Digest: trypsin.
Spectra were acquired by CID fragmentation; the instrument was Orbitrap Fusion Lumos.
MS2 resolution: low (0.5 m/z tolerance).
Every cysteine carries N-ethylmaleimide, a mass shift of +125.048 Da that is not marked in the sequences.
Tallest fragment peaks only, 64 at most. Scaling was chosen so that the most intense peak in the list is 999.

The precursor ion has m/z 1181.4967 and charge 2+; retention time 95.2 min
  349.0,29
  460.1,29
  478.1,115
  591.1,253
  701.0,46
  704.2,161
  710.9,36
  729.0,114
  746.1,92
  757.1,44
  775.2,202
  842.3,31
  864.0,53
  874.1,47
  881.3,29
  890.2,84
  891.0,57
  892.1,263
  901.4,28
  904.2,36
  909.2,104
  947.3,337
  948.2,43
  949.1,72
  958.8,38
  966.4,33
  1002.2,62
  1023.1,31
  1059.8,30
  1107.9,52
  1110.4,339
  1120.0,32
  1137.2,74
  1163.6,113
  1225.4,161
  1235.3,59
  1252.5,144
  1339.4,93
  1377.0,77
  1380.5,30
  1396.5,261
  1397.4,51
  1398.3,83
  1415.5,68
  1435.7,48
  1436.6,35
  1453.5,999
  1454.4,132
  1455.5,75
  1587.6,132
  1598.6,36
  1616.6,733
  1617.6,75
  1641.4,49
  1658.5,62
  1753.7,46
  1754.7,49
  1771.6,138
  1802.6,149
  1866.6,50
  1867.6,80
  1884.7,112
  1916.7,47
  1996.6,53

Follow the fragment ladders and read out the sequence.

A precursor at m/z 1181.4967 with charge 2+ means a neutral mass of 2360.979 Da.

y series, read from the C-terminus, beginning at water plus a proton (19.018):
y 349.0: +330.0 = a stretch of undetermined residues
y 478.1: +129.1 = E
y 591.1: +113.0 = L/I
y 704.2: +113.1 = L/I
y 775.2: +71.0 = A
y 890.2: +115.0 = D
y 947.3: +57.1 = G
y 1110.4: +163.1 = Y
y 1225.4: +115.0 = D
y 1339.4: +114.0 = N
y 1396.5: +57.1 = G
y 1453.5: +57.0 = G
y 1616.6: +163.1 = Y
y 1802.6: +186.0 = W
y 1916.7: +114.1 = N
From: last y ion; to: whole peptide (MH+); difference: 445.3 = a stretch of undetermined residues

The b-ion series, read from the N-terminus, with a start of 1.007 (one proton):
b 746.1: +745.1 = a stretch of undetermined residues
b 909.2: +163.1 = Y
b 966.4: +57.2 = G
b 1023.1: +56.7 = G
b 1137.2: +114.1 = N
b 1252.5: +115.3 = D
b 1415.5: +163.0 = Y
b 1587.6: +172.1 = possibly A + T, or D + G
b 1658.5: +70.9 = A
b 1771.6: +113.1 = L/I
b 1884.7: +113.1 = L/I

Together the steps give [445.3 Da]NWYGGNDYGDALLE[330.0 Da], with each open stretch written as its mass. L stands for leucine or isoleucine, which have the same mass.

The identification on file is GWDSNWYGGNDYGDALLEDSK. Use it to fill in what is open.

445.3 = GWDS (calculated 445.160)
330.0 = DSK (calculated 330.154)
Calculated mass 2360.982 Da; observed 2360.979 Da.

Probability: 99%
Annotation:
1453.5	y14
1616.6	y15
1110.4	y10
947.3	y9
892.1	b7-17
1396.5	y13
591.1	y5
775.2	y7
1225.4	y11
704.2	y6
1802.6	y16
1252.5	b11
1771.6	b16
1587.6	b14
478.1	y4
729.0	b6-17
1884.7	b17
909.2	b7
1339.4	y12
746.1	b6
890.2	y8
1398.3	b12-17
1867.6	b17-17
1617.6	y15+i
1137.2	b10
949.1	b8-17
1415.5	b12
1658.5	b15
1235.3	b11-17
891.0	y8+i
1996.6	b18-17
1866.6	b17-18
1641.4	b15-17
1916.7	y17
958.8	y17(2+)
1598.6	y15-18
966.4	b8
1023.1	b9
1059.8	y19(2+)
881.3	a7
349.0	y3
460.1	y4-18